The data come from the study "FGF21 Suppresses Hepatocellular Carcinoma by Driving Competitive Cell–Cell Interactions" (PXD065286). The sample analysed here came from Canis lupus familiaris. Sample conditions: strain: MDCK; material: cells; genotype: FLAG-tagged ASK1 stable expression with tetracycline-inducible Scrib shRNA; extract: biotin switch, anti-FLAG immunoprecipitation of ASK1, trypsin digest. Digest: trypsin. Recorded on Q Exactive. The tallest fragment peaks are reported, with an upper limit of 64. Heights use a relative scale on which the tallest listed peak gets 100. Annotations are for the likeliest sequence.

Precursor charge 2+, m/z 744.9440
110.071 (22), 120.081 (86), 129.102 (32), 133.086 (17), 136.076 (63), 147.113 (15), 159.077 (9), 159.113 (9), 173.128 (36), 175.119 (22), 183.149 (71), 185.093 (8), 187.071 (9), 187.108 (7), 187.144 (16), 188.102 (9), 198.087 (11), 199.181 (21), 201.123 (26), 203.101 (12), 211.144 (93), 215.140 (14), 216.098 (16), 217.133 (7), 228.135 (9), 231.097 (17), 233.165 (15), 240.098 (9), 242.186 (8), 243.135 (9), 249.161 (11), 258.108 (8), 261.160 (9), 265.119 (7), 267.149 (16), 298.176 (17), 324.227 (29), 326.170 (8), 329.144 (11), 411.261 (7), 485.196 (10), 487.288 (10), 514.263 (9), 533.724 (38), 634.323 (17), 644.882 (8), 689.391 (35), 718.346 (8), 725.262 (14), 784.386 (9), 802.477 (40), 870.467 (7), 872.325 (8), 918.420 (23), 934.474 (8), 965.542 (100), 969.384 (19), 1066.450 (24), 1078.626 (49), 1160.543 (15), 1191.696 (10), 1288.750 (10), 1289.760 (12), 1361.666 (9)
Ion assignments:
m/z 136.076: imm. Y
m/z 173.128: a2
m/z 175.119: y1
m/z 201.123: b2
m/z 298.176: b3
m/z 324.227: int(LPL)
m/z 411.261: b4
m/z 487.288: int(PLIY)
m/z 644.882: y11++
m/z 689.391: y6
m/z 802.477: y7
m/z 965.542: y8
m/z 1078.626: y9
m/z 1191.696: y10
m/z 1288.750: y11
m/z 1289.760: y11 isotope
Peptide call: SLPLIYINTSVIR (99%)
Molecular formula: C69H117N17O19 | Precursor mass error: +1.5 ppm | Backbone bonds with an ion: 7 of 12 | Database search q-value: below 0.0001 | Source protein: Vacuolar protein sorting 13 homolog B (VPS13B, A0A8C0SL38) | Protein positions: 1543-1555